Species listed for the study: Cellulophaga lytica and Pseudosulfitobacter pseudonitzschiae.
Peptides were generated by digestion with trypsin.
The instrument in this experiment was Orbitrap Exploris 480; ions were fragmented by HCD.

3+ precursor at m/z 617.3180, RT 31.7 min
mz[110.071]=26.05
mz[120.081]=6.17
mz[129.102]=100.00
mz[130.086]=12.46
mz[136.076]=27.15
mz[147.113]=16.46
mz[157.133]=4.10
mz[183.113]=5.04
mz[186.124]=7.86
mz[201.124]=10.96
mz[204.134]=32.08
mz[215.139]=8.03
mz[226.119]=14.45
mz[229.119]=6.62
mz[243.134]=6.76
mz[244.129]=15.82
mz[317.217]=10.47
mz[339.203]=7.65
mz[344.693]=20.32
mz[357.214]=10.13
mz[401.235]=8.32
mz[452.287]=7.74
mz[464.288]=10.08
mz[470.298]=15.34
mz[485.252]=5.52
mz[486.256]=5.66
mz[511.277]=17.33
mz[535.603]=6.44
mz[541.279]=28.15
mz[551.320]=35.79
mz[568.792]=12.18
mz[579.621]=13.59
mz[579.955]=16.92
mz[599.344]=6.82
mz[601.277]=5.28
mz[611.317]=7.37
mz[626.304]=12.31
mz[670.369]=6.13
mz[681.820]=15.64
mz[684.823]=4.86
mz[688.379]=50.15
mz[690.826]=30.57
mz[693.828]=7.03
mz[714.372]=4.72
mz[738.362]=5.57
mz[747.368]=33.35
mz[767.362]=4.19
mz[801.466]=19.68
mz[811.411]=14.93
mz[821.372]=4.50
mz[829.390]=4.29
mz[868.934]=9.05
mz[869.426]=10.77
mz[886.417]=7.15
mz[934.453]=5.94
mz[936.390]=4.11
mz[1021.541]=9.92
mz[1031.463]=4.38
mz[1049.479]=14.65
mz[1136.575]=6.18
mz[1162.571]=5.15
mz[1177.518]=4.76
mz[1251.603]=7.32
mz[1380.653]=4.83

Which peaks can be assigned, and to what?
{"147.11": "y1 +K", "204.13": "y2 +G", "317.22": "y3 +L", "464.29": "y4 +F", "551.32": "y5 +S", "688.38": "y6 +H", "344.69": "y6++", "801.47": "y7 +L", "401.24": "y7++", "1021.54": "y9 +GY", "511.28": "y9++", "1136.58": "y10 +D", "568.79": "y10++", "1251.60": "y11 +D", "626.30": "y11++", "1380.65": "y12 +E", "690.83": "y12++", "747.37": "y13++ +L", "811.41": "y14++ +K", "541.28": "y14+++", "868.93": "y15++ +D", "579.62": "y15+++", "229.12": "b2 +LD", "357.21": "b3 +K", "470.30": "b4 +L", "599.34": "b5 +E", "714.37": "b6 +D", "829.39": "b7 +D", "886.42": "b8 +G", "1049.48": "b9 +Y", "1162.57": "b10 +L", "693.83": "b12++ +HS", "767.36": "b13++ +F", "129.10": "y1-H2O", "130.09": "y1-NH3", "186.12": "y2-H2O", "670.37": "y6-H2O", "681.82": "y12-H2O++", "738.36": "y13-H2O++", "339.20": "b3-H2O", "452.29": "b4-H2O", "1031.46": "b9-H2O", "684.82": "b12-H2O++", "201.12": "a2", "611.32": "prec-H2O+++", "215.14": "internal LE-CO", "243.13": "internal LE", "244.13": "internal DK", "485.25": "internal LHSF", "486.26": "internal DKLE", "110.07": "immonium H", "120.08": "immonium F", "136.08": "immonium Y", "579.96": "y15+++ isotope"}

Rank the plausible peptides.
LDKLEDDGYLHSFLGK
ID confidence: 0.99